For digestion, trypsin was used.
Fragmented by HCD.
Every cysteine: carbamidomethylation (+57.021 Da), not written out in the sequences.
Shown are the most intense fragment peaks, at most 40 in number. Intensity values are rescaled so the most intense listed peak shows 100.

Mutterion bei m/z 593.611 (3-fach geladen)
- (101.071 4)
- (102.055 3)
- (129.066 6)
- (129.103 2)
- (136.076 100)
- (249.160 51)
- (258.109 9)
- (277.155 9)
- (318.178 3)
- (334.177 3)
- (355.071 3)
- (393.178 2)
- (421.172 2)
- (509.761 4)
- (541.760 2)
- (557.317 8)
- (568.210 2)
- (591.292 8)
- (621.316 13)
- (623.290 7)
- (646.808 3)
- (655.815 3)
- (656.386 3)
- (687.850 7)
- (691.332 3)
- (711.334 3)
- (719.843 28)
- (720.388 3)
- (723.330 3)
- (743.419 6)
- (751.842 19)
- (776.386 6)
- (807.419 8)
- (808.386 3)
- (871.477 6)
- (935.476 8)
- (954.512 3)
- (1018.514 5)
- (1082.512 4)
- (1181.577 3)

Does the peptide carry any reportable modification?
Yes. Modification(s): oxidation on M7 and oxidation on M13.

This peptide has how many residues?
15 residues long.

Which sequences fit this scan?
YLGAEYM(+15.99)QSVGNM(+15.99)RK (prob. 0.99)

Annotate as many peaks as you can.
136.076 immonium Y
249.160 a2
719.843 y13-CH4SO^2
751.842 y13^2
621.316 y5
277.155 b2
258.109 int GAE
807.419 y7
591.292 y10-CH4SO^2
935.476 y8
557.317 y5-CH4SO
623.290 y10^2
743.419 y7-CH4SO
129.066 int GA
871.477 y8-CH4SO
776.386 y14-CH4SO^2
1018.514 y9-CH4SO
509.761 y9-CH4SO^2
101.071 immonium Q
1082.512 y9
656.386 y6-CH4SO
102.055 immonium E
720.388 y6
808.386 y14^2
1181.577 y10-CH4SO
334.177 b3
691.332 y12-CH4SO^2
723.330 y12^2
541.760 y9^2
129.103 y1-H2O
421.172 int GAEY
568.210 int EYM(+15.99)Q

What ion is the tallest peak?
For m/z 136.076, the assignment is immonium Y: the immonium ion of tyrosine.

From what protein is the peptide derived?
Serotransferrin (Tf, Q921I1), residues 668 to 682.

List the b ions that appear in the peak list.
b2 and b3.

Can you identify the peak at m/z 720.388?
m/z 720.388 is identified as y6, representing the last 6 residues (VGNMRK), charge 1+.